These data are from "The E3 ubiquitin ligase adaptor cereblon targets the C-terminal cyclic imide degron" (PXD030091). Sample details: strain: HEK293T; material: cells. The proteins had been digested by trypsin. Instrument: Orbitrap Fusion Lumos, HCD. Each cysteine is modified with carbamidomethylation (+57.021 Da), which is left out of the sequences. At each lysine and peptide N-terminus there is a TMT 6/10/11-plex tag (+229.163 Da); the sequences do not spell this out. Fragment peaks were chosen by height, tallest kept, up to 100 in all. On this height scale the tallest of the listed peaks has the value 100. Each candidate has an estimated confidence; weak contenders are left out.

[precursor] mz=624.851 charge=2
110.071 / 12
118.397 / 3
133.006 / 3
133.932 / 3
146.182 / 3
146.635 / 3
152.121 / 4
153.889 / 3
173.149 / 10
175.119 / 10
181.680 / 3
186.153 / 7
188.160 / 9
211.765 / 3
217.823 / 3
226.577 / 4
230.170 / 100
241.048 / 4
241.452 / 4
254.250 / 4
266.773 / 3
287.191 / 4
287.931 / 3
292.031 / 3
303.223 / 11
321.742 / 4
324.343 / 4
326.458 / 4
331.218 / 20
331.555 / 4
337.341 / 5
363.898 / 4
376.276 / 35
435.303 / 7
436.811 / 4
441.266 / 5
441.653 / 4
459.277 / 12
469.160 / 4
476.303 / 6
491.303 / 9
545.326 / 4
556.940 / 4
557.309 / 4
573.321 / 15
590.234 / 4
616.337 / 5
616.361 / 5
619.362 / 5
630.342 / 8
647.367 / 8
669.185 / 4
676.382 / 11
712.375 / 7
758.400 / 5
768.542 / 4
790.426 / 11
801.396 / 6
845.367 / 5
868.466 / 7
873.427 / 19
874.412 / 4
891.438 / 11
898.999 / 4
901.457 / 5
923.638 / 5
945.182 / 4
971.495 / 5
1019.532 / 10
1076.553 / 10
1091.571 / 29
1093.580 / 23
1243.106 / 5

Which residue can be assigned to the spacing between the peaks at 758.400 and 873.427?
Subtraction gives 115.027, which matches the residue mass of aspartate (D) (115.027).

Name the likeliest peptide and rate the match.
TQNGQDK - very high

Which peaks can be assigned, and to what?
whole tag = 230.170, a(1) = 303.223, b(1) = 331.218, y(1) = 376.276, b(2)-H2O = 441.266, b(2) = 459.277, y(2) = 491.303, a(3) = 545.326, b(3) = 573.321, precursor-NH3^2 = 616.337, y(3) = 619.362, b(4) = 630.342, y(4) = 676.382, b(5) = 758.400, y(5) = 790.426, b(6) = 873.427, y(6)-NH3 = 901.457

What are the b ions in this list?
b1, b2, b3, b4, b5 and b6.

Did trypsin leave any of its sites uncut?
Missed cleavages: none.

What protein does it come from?
Activity-dependent neuroprotector homeobox protein (ADNP, Q9H2P0, Homo sapiens), residues 693 to 699 (shared; other genes: 1).